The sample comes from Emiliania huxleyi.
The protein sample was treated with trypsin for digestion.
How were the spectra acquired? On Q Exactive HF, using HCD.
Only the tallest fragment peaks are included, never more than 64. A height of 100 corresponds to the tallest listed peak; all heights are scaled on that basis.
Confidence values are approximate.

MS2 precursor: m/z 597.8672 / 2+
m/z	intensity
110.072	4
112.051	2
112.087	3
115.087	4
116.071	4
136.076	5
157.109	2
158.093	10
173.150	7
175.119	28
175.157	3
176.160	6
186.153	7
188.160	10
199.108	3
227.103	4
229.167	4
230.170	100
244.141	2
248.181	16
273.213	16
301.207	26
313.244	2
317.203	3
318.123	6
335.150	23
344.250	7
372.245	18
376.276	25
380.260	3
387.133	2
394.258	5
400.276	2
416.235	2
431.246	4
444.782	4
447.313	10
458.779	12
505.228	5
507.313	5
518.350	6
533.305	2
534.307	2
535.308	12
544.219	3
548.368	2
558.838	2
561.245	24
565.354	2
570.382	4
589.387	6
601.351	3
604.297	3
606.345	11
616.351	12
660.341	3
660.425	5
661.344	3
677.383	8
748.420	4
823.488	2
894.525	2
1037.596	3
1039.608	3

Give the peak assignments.
136.076 is imm Y; 230.170 is tag ion; 273.213 is a1; 301.207 is b1; 344.250 is a2; 372.245 is b2; 376.276 is y1; 447.313 is y2; 507.313 is a3; 518.350 is y3; 535.308 is b3; 589.387 is y4; 606.345 is b4; 660.425 is y5; 677.383 is b5; 748.420 is b6; 823.488 is y6; 894.525 is y7

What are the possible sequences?
- (+229.16)-AAYAAAAK(+229.16): 99%

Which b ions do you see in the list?
b1, b2, b3, b4, b5 and b6.

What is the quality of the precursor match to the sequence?
Calculation gives m/z 597.8660, hence an error of +2.0 ppm.

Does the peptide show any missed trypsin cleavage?
No.